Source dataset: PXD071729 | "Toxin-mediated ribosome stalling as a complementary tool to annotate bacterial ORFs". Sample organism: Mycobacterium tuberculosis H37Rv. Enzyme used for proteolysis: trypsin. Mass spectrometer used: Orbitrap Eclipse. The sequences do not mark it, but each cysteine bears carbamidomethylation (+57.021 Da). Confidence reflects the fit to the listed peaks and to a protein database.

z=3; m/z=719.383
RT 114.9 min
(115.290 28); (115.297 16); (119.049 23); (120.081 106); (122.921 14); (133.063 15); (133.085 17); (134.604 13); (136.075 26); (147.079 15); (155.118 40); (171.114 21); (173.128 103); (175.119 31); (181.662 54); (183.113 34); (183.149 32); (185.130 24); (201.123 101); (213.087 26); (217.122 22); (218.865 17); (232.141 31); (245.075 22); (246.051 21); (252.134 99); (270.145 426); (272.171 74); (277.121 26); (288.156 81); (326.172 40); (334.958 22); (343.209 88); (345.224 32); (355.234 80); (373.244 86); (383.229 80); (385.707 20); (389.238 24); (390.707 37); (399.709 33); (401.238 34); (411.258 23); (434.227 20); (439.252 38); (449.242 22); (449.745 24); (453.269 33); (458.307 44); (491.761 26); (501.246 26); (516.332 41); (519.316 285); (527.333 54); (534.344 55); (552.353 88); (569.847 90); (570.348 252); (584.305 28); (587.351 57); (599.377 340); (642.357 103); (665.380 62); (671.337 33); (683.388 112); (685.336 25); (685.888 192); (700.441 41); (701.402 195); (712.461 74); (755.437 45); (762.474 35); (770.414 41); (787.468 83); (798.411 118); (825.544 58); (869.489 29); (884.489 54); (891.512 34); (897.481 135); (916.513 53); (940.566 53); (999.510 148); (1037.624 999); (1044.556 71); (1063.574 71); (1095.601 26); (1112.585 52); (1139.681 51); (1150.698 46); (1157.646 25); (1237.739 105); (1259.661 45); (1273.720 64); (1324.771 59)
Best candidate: ARDSAPSLVFLDELDALAPR - 99%
Species: Mycobacterium tuberculosis
Measured neutral mass: 2155.127 Da
Stretches of unproven order: A1-A5, P6-S7, A16-L17
Annotated peaks:
imm. F 120.081
y1 175.119
y2 272.171
y3 343.209
b8-H2O^2+ 390.707
b8^2+ 399.709
y8-NH3^2+ 434.227
b9^2+ 449.242
b9^2+ M+1 449.745
b5 501.246
y5 527.333
y6 642.357
b7 685.336
y7 755.437
a8 770.414
b8 798.411
a9 869.489
y8 884.489
b9 897.481
y9 999.510
b10 1044.556
y10 1112.585
b11 1157.646
y11 1259.661
Probable co-eluting peptide: ISSLPDLLPLLEK, charge 2, m/z 719.43; its peaks: b2 201.123, b3 288.156, y3 389.238, b4 401.238, y5 599.377, y6 712.461, y7 825.544, y8 940.566, y9 1037.624, y11 1237.739, y12 1324.771